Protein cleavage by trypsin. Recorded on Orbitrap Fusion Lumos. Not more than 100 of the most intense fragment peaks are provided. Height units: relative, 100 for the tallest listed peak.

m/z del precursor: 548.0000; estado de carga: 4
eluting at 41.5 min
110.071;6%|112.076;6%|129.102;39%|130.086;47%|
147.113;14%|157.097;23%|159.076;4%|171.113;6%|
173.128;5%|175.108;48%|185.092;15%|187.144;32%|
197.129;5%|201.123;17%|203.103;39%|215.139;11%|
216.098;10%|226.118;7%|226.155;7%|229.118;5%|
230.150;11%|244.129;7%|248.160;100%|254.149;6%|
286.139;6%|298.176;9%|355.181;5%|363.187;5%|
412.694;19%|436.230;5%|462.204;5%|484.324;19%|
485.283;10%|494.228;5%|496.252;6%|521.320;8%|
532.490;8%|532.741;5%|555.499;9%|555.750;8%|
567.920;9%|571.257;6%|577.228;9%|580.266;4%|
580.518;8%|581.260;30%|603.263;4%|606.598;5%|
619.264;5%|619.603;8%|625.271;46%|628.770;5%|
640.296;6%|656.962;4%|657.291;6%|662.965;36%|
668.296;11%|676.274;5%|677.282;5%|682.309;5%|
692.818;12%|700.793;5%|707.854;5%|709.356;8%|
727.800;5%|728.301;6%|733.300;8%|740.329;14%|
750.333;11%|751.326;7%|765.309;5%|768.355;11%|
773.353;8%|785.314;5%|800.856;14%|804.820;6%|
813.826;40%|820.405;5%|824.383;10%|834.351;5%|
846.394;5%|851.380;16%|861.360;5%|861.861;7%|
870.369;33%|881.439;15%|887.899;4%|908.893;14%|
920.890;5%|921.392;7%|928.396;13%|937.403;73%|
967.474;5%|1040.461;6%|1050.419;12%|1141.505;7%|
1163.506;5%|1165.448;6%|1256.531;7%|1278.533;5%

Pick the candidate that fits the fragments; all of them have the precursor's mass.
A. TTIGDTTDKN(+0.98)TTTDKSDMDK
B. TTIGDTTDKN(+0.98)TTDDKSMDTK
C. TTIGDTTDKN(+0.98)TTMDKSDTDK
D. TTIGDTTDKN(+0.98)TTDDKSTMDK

The peptide is TTIGDTTDKN(+0.98)TTDDKSMDTK (B). b and y ions matched in the spectrum: 16 for A, 24 for B, 17 for C and 22 for D.

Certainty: 99%
Peaks accounted for: 147.11: y(1), 248.16: y(2), 363.19: y(3), 494.23: y(4), 581.26: y(5), 709.36: y(6), 355.18: y(6)(2+), 824.38: y(7), 412.69: y(7)(2+), 1040.46: y(9), 1141.51: y(10), 571.26: y(10)(2+), 1256.53: y(11), 628.77: y(11)(2+), 692.82: y(12)(2+), 750.33: y(13)(2+), 800.86: y(14)(2+), 851.38: y(15)(2+), 567.92: y(15)(3+), 908.89: y(16)(2+), 937.40: y(17)(2+), 625.27: y(17)(3+), 662.97: y(18)(3+), 203.10: b(2), 129.10: y(1)-18, 130.09: y(1)-17, 230.15: y(2)-18, 921.39: y(8)-18, 928.40: y(17)-18(2+), 185.09: b(2)-18, 298.18: b(3)-18, 175.11: a(2), 171.11: int. IG, 187.14: int. TI-28, 197.13: int. TI-18, 215.14: int. TI, 244.13: int. DK, 286.14: int. IGD, 462.20: int. DKSM